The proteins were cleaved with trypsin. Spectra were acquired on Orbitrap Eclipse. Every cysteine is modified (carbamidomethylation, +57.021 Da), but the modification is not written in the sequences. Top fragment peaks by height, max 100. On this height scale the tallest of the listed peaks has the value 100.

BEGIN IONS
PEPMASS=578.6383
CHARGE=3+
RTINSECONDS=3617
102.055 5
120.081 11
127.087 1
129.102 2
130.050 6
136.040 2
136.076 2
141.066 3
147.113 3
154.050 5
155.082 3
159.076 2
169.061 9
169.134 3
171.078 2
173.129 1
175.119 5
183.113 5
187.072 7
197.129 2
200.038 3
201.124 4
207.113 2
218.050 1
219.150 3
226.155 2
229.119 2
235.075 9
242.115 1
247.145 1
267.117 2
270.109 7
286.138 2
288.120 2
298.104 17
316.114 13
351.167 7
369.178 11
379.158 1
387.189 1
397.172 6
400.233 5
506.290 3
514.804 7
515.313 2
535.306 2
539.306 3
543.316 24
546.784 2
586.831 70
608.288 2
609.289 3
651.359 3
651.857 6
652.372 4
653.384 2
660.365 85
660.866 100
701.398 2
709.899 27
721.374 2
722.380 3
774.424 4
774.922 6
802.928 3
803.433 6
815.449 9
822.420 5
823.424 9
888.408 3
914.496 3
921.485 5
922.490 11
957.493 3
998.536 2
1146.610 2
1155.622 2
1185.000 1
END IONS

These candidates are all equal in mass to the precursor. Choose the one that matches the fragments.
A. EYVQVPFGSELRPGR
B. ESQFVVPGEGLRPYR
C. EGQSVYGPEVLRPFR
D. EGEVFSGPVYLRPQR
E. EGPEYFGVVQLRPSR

D, peptide EGEVFSGPVYLRPQR. Compare the matched b and y ions: 2 for A, 2 for B, 4 for C, 11 for D and 5 for E.

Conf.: 0.99
Peak labels: a1 102.055, imm F 120.081, internal GP-CO 127.087, imm Y 136.076, internal GP 155.082, a2 159.076, b2-H2O 169.061, internal PV-CO 169.134, y1 175.119, b2 187.072, internal PV 197.129, internal EV-CO 201.124, internal VF-CO 219.150, internal EV 229.119, internal SGP 242.115, internal VF 247.145, internal GEV 286.138, a3 288.120, b3-H2O 298.104, b3 316.114, b4-H2O 397.172, y3 400.233, y8-NH3++ 506.290, y8++ 514.804, y4-NH3 539.306, y9++ 543.316, y10++ 586.831, y11-H2O++ 651.359, y11-NH3++ 651.857, y11++ 660.365, y11++ isotope 660.866, y12++ 709.899, y13++ 774.424, y13++ isotope 774.922, y14++ 802.928, y14++ isotope 803.433, y6-NH3 815.449, y10-NH3 1155.622